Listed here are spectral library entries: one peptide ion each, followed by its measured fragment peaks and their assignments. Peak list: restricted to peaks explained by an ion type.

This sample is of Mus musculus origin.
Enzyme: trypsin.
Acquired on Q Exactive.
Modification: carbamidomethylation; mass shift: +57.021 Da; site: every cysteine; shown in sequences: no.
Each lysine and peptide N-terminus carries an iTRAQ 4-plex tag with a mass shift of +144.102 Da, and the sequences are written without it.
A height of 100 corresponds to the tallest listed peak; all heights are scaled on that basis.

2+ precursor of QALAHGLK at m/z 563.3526
(461.321,100) [y3]
(291.215,88) [y1]
(598.380,65) [y4]
(145.108,60) [whole tag]
(457.290,50) [b3]
(528.326,44) [b4]
(669.417,40) [y5]
(273.168,36) [b1]
(344.205,35) [b2]
(429.294,33) [a3]
(404.299,33) [y2]
(853.539,30) [y7]
(110.071,21) [imm(H)]
(782.502,20) [y6]
(554.840,19) [p-17^2]
(245.173,12) [a1]
(722.405,10) [b6]
(266.125,7) [internal AHG]
(665.387,7) [b5]
(637.393,7) [a5]
(195.088,6) [internal HG]
(299.693,6) [y4^2]
(379.208,6) [internal LAHG]
(316.209,5) [a2]
Conf.: 0.99

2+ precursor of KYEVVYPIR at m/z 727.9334
(175.119,100) [y1]
(1038.562,78) [y8]
(808.481,72) [b4]
(709.413,71) [b3]
(368.229,61) [y3-17]
(907.550,52) [b5]
(746.456,45) [y6]
(385.255,36) [y3]
(404.744,36) [b4^2]
(183.149,31) [internal PI-28]
(875.498,29) [y7]
(136.076,28) [imm(Y)]
(454.278,28) [b5^2]
(145.108,25) [whole tag]
(548.319,24) [y4]
(780.485,23) [a4]
(647.387,21) [y5]
(211.144,20) [internal PI]
(531.292,18) [y4-17]
(1070.611,18) [b6]
(392.181,16) [internal YEV]
(681.417,15) [a3]
(271.176,14) [y2-17]
(158.092,12) [y1-17]
(293.113,12) [internal YE]
(417.307,10) [b1]
(879.557,9) [a5]
(580.372,9) [b2]
(1042.622,8) [a6]
(552.374,8) [a2]
(535.811,8) [b6^2]
(261.123,7) [internal YP]
Conf.: 0.99

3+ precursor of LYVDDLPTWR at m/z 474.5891
(559.298,100) [y4]
(750.379,60) [b5]
(175.119,42) [y1]
(462.246,42) [y3]
(635.352,28) [b4]
(421.256,28) [b2]
(258.193,27) [b1]
(145.108,26) [whole tag]
(280.153,20) [y4^2]
(520.326,17) [b3]
(159.092,16) [imm(W)]
(199.108,16) [internal PT]
(541.288,15) [y4-18]
(361.199,15) [y2]
(344.171,15) [y2-17]
(136.076,14) [imm(Y)]
(158.092,10) [y1-17]
(230.198,10) [a1]
(542.269,9) [y4-17]
(171.113,9) [internal PT-28]
(260.139,9) [internal TW-28]
(492.329,9) [a3]
(288.134,7) [internal TW]
(445.219,5) [y3-17]
(393.262,3) [a2]
(231.061,3) [internal DD]
(672.385,3) [y5]
(181.097,3) [internal PT-18]
(270.123,3) [internal TW-18]
Conf.: 0.99

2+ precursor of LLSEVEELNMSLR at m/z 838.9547
(145.109,100) [whole tag]
(175.119,91) [y1]
(258.193,60) [b1]
(1306.629,51) [y11]
(1419.713,47) [y12]
(1090.557,43) [y9]
(991.486,33) [y8]
(587.352,32) [b4]
(733.406,26) [y6]
(230.198,23) [a1]
(371.277,22) [b2]
(862.442,21) [y7]
(1219.596,18) [y10]
(440.298,16) [b3-18]
(158.092,16) [y1-17]
Conf.: 0.99

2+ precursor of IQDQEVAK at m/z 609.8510
(291.214,100) [y1]
(145.108,63) [whole tag]
(362.252,58) [y2]
(501.279,35) [b3]
(461.320,31) [y3]
(758.380,29) [b5]
(961.508,24) [y7]
(258.193,22) [b1]
(590.362,21) [y4]
(718.423,20) [y5]
(833.447,19) [y6]
(629.338,18) [b4]
(944.481,15) [y7-17]
(701.395,15) [y5-17]
(230.199,14) [a1]
(943.490,10) [y7-18]
(601.341,10) [p-17^2]
(386.252,9) [b2]
(355.124,9) [internal DQE-18]
(244.093,9) [internal QD]
(857.450,8) [b6]
(373.134,7) [internal DQE]
(357.176,5) [internal QEV]
(928.483,5) [b7]
(572.353,5) [y4-18]
(501.194,4) [internal QDQE]
(700.411,4) [y5-18]
Conf.: 0.99